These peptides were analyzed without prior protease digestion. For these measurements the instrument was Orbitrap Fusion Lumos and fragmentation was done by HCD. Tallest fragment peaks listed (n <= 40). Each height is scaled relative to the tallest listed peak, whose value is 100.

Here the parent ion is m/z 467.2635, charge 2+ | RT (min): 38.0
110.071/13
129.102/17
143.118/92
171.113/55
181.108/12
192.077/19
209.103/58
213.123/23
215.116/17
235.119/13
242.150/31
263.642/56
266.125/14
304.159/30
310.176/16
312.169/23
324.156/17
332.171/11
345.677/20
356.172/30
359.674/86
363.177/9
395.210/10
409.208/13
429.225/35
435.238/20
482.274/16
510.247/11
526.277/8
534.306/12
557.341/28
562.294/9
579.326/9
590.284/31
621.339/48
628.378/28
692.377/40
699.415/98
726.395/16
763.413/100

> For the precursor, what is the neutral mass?
Take the m/z, subtract 1.00728, multiply what remains by 2, and you get 932.512 Da.

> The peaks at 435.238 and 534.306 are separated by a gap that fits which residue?
The observed gap, 99.068, agrees with the residue mass of valine (V), 99.068.

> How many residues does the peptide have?
Number of residues: 9.

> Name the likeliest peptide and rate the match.
- AVAASVIM[Oxidation]R (0.99)

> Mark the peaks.
y3	435.238
y4	534.306
y5	621.339
y6	692.377
y7	763.413
b2	171.113
b3	242.150
y5-CH4SO	557.341
y6-CH4SO	628.378
y7-CH4SO	699.415
a2	143.118